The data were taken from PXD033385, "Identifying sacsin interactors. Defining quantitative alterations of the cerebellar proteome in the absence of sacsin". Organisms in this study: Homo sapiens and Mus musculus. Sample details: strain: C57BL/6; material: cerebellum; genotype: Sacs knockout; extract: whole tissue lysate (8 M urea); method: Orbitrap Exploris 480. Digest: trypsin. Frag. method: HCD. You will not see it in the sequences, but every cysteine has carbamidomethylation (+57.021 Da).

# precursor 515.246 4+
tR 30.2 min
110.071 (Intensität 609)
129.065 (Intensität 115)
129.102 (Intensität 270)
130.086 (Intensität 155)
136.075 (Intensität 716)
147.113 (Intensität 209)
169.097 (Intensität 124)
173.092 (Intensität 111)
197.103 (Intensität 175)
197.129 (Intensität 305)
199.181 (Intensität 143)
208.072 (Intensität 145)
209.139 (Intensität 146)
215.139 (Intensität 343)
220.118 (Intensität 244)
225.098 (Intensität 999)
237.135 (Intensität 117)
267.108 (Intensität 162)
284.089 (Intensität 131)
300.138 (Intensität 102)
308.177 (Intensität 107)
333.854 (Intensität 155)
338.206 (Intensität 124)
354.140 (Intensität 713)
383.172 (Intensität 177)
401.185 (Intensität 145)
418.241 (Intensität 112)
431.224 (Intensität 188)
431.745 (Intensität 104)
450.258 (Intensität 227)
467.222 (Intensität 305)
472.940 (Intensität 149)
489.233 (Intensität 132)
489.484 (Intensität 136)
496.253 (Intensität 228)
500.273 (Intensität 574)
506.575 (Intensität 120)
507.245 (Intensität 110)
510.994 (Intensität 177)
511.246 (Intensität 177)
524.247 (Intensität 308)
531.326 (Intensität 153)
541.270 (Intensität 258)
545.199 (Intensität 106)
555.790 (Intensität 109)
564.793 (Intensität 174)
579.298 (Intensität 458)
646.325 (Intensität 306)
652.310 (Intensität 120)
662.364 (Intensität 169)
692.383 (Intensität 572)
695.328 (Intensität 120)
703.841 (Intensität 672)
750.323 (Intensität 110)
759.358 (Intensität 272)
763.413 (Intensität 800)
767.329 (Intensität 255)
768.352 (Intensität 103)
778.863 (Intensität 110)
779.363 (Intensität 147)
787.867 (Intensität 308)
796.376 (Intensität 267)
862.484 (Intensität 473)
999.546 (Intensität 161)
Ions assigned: immonium H = 110.071, y1-H2O = 129.102, y1-NH3 = 130.086, immonium Y = 136.075, y1 = 147.113, a2 = 197.103, HV-CO internal = 209.139, b2 = 225.098, HV internal = 237.135, HE internal = 267.108, y8+++ = 333.854, b3 = 354.140, y3 = 418.241, y10+++ = 431.224, y7++ = 431.745, b4 = 467.222, a5 = 496.253, y8++ = 500.273, precursor-NH3++++ = 510.994, precursor-NH3++++ isotope = 511.246, b5 = 524.247, y4 = 531.326, DYEH internal = 545.199, y9-H2O++ = 555.790, y9++ = 564.793, y10++ = 646.325, b6 = 652.310, y5 = 662.364, y11-NH3++ = 695.328, y11++ = 703.841, y12-NH3++ = 759.358, y6 = 763.413, b7 = 767.329, y13-NH3++ = 787.867, y13++ = 796.376, y7 = 862.484, y8 = 999.546
Best match: SHELGQDYEHVTMLRDK
Certainty: 0.99
Mods: none | Chemical formula: C87H136N26O30S | Intensity explained: 69% | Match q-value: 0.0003 | Observed mass: 2056.955 Da